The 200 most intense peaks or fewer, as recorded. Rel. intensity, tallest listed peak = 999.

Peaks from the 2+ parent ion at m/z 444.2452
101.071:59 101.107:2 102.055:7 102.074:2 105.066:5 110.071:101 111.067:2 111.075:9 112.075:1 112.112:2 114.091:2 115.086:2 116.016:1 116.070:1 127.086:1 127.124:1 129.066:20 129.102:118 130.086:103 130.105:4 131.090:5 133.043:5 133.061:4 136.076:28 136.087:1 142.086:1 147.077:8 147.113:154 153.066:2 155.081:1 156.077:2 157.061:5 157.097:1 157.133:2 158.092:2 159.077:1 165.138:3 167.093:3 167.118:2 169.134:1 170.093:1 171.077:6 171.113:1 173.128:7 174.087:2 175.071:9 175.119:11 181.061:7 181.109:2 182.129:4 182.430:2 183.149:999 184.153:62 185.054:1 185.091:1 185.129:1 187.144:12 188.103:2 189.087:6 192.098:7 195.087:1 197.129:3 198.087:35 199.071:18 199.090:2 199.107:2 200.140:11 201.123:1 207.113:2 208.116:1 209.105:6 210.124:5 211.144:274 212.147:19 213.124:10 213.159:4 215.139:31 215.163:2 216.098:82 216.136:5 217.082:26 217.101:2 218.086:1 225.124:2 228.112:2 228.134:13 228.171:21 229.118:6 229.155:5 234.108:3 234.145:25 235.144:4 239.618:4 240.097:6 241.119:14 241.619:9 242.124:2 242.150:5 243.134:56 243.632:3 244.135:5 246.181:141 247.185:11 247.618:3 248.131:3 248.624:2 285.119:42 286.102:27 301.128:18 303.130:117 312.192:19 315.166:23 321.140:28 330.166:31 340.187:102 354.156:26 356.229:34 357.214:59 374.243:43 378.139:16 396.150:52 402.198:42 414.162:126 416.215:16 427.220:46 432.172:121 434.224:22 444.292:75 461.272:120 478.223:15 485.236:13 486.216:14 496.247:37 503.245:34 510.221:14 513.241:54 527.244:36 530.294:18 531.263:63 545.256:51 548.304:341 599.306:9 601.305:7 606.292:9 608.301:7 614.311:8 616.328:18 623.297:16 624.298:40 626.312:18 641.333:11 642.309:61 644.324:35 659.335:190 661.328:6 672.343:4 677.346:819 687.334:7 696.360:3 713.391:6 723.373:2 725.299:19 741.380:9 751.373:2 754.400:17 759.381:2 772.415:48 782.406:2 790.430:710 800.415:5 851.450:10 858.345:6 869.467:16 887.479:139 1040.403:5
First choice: PLESSQVK (0.90)
Mods: none; Formula: C38H66N10O14; Monoisotopic mass: 886.4760 Da; Precursor error: -0.2 ppm; Share of listed intensity explained: 80%; Cleavages seen: 7 of 7; Residues the ladder does not order: none
Peak assignments:
m/z 101.071: Imm-Q
m/z 101.107: Imm-K
m/z 102.055: Imm-E
m/z 102.074: Imm-Q M+1
m/z 129.102: y1-H2O
m/z 130.086: y1-NH3
m/z 130.105: y1-H2O M+1
m/z 131.090: y1-NH3 M+1
m/z 147.077: internal SS-CO
m/z 147.113: y1
m/z 157.061: internal SS-H2O
m/z 175.071: internal SS
m/z 183.149: a2
m/z 184.153: a2 M+1
m/z 188.103: internal SQ-CO
m/z 189.087: internal ES-CO
m/z 198.087: internal SQ-H2O
m/z 199.071: internal ES-H2O
m/z 199.090: internal SQ-H2O M+1
m/z 200.140: internal QV-CO
m/z 211.144: b2
m/z 212.147: b2 M+1
m/z 215.139: internal LE-CO
m/z 216.098: internal SQ
m/z 217.082: internal ES
m/z 217.101: internal SQ M+1
m/z 218.086: internal ES M+1
m/z 225.124: internal LE-H2O
m/z 228.134: internal QV
m/z 228.171: y2-H2O
m/z 229.155: y2-NH3
m/z 243.134: internal LE
m/z 244.135: internal LE M+1
m/z 246.181: y2
m/z 247.185: y2 M+1
m/z 285.119: internal SSQ-H2O
m/z 303.130: internal SSQ
m/z 312.192: a3
m/z 315.166: internal SQV
m/z 330.166: internal LES
m/z 340.187: b3
m/z 356.229: y3-H2O
m/z 357.214: y3-NH3
m/z 374.243: y3
m/z 402.198: internal SSQV
m/z 427.220: b4
m/z 432.172: internal ESSQ
m/z 461.272: y4
m/z 530.294: y5-H2O
m/z 548.304: y5
m/z 614.311: a6
m/z 624.298: b6-H2O
m/z 642.309: b6
m/z 659.335: y6-H2O
m/z 677.346: y6
m/z 723.373: b7-H2O
m/z 741.380: b7
m/z 772.415: y7-H2O
m/z 790.430: y7
m/z 887.479: p

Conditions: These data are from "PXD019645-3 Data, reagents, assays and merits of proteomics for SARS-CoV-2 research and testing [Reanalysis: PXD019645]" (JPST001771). Experimental condition: material: cells. The digestion used trypsin. The data come from Orbitrap Fusion Lumos.